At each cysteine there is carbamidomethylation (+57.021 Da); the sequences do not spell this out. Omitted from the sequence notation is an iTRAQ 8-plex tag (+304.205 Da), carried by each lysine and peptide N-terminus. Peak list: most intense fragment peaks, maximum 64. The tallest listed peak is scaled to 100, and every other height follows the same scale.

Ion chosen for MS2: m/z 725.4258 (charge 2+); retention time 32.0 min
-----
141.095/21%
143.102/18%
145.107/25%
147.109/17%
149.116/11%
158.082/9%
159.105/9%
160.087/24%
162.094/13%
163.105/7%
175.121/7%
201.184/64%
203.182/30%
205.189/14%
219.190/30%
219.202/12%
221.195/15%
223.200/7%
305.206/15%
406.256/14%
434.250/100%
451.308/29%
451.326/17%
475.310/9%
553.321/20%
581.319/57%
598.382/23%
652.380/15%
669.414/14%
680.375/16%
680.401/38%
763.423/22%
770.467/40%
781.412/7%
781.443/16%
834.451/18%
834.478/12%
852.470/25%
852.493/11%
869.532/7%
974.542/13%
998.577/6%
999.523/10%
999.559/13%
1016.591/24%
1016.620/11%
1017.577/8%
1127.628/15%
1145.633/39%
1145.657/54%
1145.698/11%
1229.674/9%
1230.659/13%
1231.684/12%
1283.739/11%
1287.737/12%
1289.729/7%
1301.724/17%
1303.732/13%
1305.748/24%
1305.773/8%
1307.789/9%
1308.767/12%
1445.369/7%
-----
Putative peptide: EFVTAFK 99%
Modifications: only the fixed ones | Theoretical neutral mass: 1448.8489 Da | Precursor mass error: -8.2 ppm | Matched intensity: 37% | Cleavages seen: 6 of 6 | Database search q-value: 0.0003 | From protein: Protein disulfide-isomerase A4 (Pdia4, P08003) | Order not shown by the fragments: none
Peaks accounted for: 451.33 (y1 +K); 598.38 (y2 +F); 669.41 (y3 +A); 770.47 (y4 +T); 869.53 (y5 +V); 1016.62 (y6 +F); 434.25 (b1 +E); 581.32 (b2 +F); 680.40 (b3 +V); 781.44 (b4 +T); 852.47 (b5 +A); 999.56 (b6 +F); 852.49 (y5-NH3); 998.58 (y6-H2O); 763.42 (b4-H2O); 834.48 (b5-H2O); 406.26 (a1); 553.32 (a2)

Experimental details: This sample is of Mus musculus origin. Proteolysis: trypsin. MS/MS acquired on TripleTOF 5600.